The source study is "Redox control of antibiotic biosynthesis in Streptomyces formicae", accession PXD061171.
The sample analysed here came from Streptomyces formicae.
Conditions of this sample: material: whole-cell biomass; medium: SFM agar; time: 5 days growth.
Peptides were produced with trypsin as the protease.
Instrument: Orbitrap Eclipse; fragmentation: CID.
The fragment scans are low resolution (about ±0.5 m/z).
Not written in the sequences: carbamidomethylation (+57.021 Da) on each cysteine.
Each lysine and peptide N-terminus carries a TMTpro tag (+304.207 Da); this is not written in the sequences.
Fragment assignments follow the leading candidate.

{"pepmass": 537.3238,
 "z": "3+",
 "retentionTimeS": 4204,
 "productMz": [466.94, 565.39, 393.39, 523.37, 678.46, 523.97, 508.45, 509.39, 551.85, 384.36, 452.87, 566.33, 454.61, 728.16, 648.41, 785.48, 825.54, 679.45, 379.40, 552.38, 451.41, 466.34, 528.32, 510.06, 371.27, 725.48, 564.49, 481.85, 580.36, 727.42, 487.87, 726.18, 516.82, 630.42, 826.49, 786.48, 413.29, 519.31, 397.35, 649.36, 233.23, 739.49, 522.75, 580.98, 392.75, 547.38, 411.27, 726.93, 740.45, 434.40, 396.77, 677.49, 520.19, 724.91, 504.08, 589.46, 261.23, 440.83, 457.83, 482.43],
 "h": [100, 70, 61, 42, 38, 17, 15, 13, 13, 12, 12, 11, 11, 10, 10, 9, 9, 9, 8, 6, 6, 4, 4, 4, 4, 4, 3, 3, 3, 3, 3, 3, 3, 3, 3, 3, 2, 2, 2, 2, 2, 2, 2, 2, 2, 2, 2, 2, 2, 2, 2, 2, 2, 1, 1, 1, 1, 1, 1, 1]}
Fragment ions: 451.41 -> y1, 508.45 -> y2, 565.39 -> y3, 678.46 -> y4, 825.54 -> y5, 413.29 -> y5++, 481.85 -> y6++, 648.41 -> b3, 785.48 -> b4, 393.39 -> b4++, 466.94 -> b5++, 523.37 -> b6++, 551.85 -> b7++, 630.42 -> b3-H2O, 384.36 -> b4-H2O++, 519.31 -> a2, 566.33 -> y3 isotope, 649.36 -> b3 isotope, 679.45 -> y4 isotope, 786.48 -> b4 isotope, 826.49 -> y5 isotope
ID: ELTHFIGGK
Estimated probability: 99%
Other contenders: none found
Chemical formula: C62[13C]14H122N14[15N]4O19
Bonds covered: 6 of 8
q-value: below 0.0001
Protein match: methylmalonate-semialdehyde dehydrogenase (CoA acylating) (KY5_7614, A0A291QM61)
Residues: 4-12
Residues whose order the peaks leave open: E1-T3